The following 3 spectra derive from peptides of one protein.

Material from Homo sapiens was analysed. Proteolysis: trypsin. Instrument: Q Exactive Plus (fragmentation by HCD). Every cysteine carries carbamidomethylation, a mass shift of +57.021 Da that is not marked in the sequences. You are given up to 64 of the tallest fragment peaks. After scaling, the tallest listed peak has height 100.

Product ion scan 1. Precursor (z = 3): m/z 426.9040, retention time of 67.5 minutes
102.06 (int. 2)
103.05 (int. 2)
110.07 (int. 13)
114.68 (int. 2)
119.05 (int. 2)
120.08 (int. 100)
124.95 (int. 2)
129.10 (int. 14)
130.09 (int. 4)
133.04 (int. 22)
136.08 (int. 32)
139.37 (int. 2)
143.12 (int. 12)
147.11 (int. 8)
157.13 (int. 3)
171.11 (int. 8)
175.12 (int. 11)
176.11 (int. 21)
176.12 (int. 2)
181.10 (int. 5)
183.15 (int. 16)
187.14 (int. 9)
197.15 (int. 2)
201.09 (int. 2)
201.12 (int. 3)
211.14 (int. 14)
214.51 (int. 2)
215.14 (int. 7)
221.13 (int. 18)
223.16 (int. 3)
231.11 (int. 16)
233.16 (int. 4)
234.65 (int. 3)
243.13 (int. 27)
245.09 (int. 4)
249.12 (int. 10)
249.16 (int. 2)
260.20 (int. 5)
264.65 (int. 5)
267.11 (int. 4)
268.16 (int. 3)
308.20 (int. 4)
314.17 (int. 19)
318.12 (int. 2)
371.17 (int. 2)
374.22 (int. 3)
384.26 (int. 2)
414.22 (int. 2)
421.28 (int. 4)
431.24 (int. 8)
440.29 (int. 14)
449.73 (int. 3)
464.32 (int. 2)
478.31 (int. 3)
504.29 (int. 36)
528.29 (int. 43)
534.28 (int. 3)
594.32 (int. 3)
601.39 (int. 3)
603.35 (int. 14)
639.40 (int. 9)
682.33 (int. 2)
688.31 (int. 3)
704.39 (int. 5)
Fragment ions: Imm-C(cam) at 133.04, a2 at 143.12, b2 at 171.11, y1 at 175.12, y6++ at 264.65, b3 at 268.16, y4 at 374.22, y5 at 431.24, y9++ at 449.73, b5 at 478.31, y6 at 528.29, y7 at 688.31
Peptide call: VAPLPICPGGAAR
Estimated probability: 0.99

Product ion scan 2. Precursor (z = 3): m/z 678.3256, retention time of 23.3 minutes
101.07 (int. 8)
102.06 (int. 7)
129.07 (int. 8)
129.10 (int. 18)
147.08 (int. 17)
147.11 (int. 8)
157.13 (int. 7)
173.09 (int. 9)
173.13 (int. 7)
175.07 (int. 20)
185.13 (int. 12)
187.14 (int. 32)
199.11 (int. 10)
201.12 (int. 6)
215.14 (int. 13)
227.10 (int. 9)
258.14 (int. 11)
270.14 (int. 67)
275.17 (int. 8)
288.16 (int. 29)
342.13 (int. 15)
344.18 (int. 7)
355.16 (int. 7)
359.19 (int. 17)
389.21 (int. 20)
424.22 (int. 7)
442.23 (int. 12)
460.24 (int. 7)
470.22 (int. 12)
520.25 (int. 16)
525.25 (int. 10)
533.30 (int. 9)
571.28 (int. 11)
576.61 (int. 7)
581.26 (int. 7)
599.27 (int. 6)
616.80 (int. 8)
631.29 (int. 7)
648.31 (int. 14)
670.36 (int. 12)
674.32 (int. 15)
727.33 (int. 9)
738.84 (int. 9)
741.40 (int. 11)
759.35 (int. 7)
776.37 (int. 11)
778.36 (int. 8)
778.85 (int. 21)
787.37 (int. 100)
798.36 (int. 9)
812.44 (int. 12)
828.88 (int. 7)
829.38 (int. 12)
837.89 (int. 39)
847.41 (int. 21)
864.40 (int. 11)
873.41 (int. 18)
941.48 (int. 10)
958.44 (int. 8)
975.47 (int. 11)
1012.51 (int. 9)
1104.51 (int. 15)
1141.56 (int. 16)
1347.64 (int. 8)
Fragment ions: Imm-Q at 101.07, Imm-E at 102.06, y1-H2O at 129.10, a2 at 147.08, y1 at 147.11, internal LA-CO at 157.13, internal AT at 173.09, internal SL-CO at 173.13, b2 at 175.07, internal LA at 185.13, internal TP at 199.11, internal SL at 201.12, internal PE at 227.10, y2-NH3 at 258.14, b3-H2O at 270.14, y2 at 275.17, b3 at 288.16, internal PED at 342.13, b4 at 359.19, y3 at 389.21, b5-H2O at 442.23, b5 at 460.24, internal PEDK at 470.22, y4 at 520.25, internal PEDKE at 599.27, y10++ at 616.80, y5-NH3 at 631.29, y5 at 648.31, y11++ at 674.32, internal PEDKEQ at 727.33, y12++ at 738.84, y6-NH3 at 759.35, y6 at 776.37, y13-H2O++ at 778.36, y13-NH3++ at 778.85, y13++ at 787.37, y14-H2O++ at 828.88, y14-NH3++ at 829.38, y14++ at 837.89, y7 at 847.41, y15-H2O++ at 864.40, y15++ at 873.41, y8-NH3 at 958.44, y8 at 975.47, y9 at 1104.51, y11 at 1347.64
Peptide call: SSLATPEDKEQAQQMNQK
Estimated probability: 0.99

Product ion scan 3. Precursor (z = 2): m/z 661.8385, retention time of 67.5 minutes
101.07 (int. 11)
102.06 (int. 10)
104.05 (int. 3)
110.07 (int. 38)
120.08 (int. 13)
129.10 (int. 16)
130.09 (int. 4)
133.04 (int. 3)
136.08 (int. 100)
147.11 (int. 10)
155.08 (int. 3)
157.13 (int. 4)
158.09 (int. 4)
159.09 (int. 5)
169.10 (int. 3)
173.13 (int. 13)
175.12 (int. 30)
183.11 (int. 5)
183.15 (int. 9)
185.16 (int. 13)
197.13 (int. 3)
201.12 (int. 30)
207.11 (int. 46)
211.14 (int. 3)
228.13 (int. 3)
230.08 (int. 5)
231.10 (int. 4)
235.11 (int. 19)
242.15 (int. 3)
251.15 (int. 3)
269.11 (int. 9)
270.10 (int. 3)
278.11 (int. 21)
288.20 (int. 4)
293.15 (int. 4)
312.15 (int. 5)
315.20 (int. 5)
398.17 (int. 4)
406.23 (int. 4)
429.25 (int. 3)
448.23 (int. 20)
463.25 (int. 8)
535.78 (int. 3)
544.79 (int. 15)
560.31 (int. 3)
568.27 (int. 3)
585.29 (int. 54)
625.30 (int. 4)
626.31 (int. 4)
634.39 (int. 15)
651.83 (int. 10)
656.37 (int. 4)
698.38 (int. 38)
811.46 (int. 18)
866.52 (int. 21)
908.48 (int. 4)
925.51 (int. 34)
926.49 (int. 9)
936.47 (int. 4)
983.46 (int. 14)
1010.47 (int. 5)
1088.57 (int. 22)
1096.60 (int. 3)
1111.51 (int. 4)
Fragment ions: Imm-H at 110.07, Imm-C(cam) at 133.04, Imm-Y at 136.08, y1-NH3 at 158.09, y1 at 175.12, a2 at 207.11, internal NL at 228.13, b2 at 235.11, internal LH at 251.15, internal YN at 278.11, y2 at 288.20, b3 at 398.17, y6++ at 406.23, y3 at 448.23, y7++ at 463.25, y8++ at 544.79, y4-NH3 at 568.27, y4 at 585.29, b5 at 625.30, y9++ at 626.31, y5 at 698.38, y6 at 811.46, y7-NH3 at 908.48, y7 at 925.51, y8 at 1088.57
Peptide call: AYYNLLHCLR
Estimated probability: 0.99

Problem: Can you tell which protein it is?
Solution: Prolactin (PRL, P01236).

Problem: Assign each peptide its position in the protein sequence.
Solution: VAPLPICPGGAAR (26-38), SSLATPEDKEQAQQMNQK (89-106), AYYNLLHCLR (195-204).

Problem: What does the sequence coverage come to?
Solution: Residues covered: 41; residues in the protein: 227; coverage: 18%.